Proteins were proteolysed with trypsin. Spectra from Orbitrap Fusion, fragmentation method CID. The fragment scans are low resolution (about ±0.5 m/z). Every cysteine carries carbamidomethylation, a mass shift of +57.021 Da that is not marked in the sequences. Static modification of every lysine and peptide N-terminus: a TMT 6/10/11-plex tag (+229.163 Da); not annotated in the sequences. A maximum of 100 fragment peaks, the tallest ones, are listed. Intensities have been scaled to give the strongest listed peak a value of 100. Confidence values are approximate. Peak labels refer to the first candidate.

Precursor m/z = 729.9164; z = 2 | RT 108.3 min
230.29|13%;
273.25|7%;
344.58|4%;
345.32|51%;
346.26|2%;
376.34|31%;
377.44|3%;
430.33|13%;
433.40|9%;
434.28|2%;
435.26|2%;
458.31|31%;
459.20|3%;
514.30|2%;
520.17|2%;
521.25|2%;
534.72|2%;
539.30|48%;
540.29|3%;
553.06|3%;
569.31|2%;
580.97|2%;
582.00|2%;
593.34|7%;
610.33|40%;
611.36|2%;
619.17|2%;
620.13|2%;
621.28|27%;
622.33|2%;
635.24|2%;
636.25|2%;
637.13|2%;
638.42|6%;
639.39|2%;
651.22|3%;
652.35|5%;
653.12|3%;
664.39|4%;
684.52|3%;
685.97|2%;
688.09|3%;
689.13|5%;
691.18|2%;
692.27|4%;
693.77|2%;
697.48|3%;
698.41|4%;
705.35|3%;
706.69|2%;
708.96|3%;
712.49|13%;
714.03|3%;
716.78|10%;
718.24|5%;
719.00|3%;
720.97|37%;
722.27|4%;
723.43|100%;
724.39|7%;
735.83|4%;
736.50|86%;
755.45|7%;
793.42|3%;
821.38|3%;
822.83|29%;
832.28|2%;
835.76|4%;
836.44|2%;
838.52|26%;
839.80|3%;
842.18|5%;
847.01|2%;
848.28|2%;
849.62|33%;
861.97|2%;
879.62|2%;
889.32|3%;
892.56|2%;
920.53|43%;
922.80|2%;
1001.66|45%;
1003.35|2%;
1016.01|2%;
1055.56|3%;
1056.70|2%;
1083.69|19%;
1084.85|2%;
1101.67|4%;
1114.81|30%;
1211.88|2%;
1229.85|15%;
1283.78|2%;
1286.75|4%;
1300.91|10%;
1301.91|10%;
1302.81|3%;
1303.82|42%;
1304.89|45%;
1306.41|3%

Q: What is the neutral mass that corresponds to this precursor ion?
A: 1457.818 Da = 2 × (m/z − 1.00728).

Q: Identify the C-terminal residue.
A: K (lysine).

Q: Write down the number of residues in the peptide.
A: Peptide length = 8 residues.

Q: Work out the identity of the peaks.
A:
* 345.32 = b1
* 376.34 = y1
* 377.44 = y1 M+1
* 430.33 = a2
* 458.31 = b2
* 459.20 = b2 M+1
* 539.30 = y2
* 540.29 = y2 M+1
* 610.33 = y3
* 611.36 = y3 M+1
* 621.28 = b3
* 622.33 = b3 M+1
* 720.97 = precursor-18^2
* 723.43 = y4
* 724.39 = y4 M+1
* 736.50 = b4
* 838.52 = y5
* 849.62 = b5
* 892.56 = a6
* 920.53 = b6
* 1001.66 = y6
* 1083.69 = b7
* 1084.85 = b7 M+1
* 1114.81 = y7

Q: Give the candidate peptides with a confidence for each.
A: DIYDLAYK
Probability correct: 99%

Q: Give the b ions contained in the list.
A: b1, b2, b3, b4, b5, b6 and b7.

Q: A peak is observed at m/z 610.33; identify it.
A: The signal at m/z 610.33 is annotated y3: the last 3 residues (AYK), charge 1+.

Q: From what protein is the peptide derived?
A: Protein SDA1 (PAPYR_3715, A0ABQ8UTD5), residues 260 to 267.

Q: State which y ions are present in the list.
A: y1, y2, y3, y4, y5, y6 and y7.